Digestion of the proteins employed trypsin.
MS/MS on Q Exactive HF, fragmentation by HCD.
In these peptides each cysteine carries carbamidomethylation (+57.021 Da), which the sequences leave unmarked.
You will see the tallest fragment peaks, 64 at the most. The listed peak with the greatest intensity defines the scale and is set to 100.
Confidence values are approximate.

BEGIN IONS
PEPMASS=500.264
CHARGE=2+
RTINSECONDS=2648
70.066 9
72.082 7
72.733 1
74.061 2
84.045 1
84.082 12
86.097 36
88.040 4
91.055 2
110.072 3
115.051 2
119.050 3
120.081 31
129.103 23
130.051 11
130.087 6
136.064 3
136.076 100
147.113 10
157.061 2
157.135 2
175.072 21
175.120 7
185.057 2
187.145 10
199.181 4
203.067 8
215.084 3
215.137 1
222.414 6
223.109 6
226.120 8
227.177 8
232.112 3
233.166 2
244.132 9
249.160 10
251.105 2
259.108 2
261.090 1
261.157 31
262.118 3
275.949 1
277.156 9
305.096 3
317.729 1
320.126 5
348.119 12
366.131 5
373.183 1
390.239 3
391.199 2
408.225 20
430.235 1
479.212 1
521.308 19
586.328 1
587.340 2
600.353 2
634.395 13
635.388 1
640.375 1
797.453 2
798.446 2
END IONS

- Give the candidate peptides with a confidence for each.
  DSYLLFNK
Certainty: 99%
Next best: -

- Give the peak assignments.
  {"imm(K-NH3)": 84.082, "imm(L/I)": 86.097, "a1": 88.040, "imm(F)": 120.081, "y1-H2O": 129.103, "y1-NH3": 130.087, "imm(Y)": 136.076, "y1": 147.113, "a2": 175.072, "b2-H2O": 185.057, "internal LL-CO": 199.181, "b2": 203.067, "internal SY-CO": 223.109, "internal LL": 227.177, "y2-NH3": 244.132, "internal YL-CO": 249.160, "internal SY": 251.105, "y2": 261.157, "internal FN": 262.118, "internal YL": 277.156, "b3-H2O": 348.119, "b3": 366.131, "internal YLL": 390.239, "y3-NH3": 391.199, "y3": 408.225, "b4": 479.212, "y4": 521.308, "y5": 634.395, "y6": 797.453}

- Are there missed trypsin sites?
  There are none.

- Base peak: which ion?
  m/z 136.076 = imm(Y); the immonium ion of tyrosine.

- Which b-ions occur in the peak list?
  b2, b3 and b4.

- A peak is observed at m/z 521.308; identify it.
  Ion y4 is the peak at m/z 521.308: the last 4 residues (LFNK), charge 1+.